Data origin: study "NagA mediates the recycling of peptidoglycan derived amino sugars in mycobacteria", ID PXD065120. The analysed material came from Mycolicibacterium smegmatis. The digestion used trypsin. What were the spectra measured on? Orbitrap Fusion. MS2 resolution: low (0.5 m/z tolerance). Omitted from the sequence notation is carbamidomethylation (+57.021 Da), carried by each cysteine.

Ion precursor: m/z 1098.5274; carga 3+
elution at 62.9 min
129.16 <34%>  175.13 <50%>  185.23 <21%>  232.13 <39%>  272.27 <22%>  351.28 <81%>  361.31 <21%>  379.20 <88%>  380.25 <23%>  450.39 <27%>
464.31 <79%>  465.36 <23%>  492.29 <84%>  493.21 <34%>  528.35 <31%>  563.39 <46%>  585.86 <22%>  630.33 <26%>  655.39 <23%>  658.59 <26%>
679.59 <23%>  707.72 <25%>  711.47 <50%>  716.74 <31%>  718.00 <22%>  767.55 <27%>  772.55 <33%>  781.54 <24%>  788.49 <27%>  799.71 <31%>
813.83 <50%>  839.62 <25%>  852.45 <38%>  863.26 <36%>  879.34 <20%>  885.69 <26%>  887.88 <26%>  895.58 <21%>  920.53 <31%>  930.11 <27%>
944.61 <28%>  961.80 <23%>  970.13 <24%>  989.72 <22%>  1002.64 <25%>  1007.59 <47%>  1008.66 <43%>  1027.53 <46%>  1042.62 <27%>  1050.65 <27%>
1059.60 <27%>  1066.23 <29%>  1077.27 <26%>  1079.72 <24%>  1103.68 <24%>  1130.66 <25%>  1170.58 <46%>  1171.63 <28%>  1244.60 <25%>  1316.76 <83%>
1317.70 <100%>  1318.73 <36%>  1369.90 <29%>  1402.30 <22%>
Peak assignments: y1 +R at 175.13, y2 +G at 232.13, y8 at 852.45, b4 at 379.20, b5 +L at 492.29, b6 +A at 563.39, b14++ at 711.47, b16++ +GF at 813.83, b20++ at 1050.65, b21-H2O++ at 1077.27, a5 at 464.31, y3 or b4-H2O at 361.31, b17++ or y24+++ at 863.26, b4 M+1 at 380.25, b5 M+1 at 493.21
Likeliest peptide: LGAHLASGTTVM(ox)HEGFVNFNAGTLGTSM(ox)VEGR, 0.90
PTMs: oxidation on M12 and oxidation on M28
Calculated mass: 3292.5605 Da
Mass error: -0.0 ppm
Matched intensity: 31%
Cleavages seen: 9 of 31
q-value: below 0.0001
Protein match: 2,3,4,5-tetrahydropyridine-2,6-dicarboxylate N-succinyltransferase (dapD, A0R2G5)
Species: Mycolicibacterium smegmatis
Observed mass: 3292.560 Da
Stretches of unproven order: L1-H4, S7-E14, G15-F16, V17-N20, A21-L24, G25-E30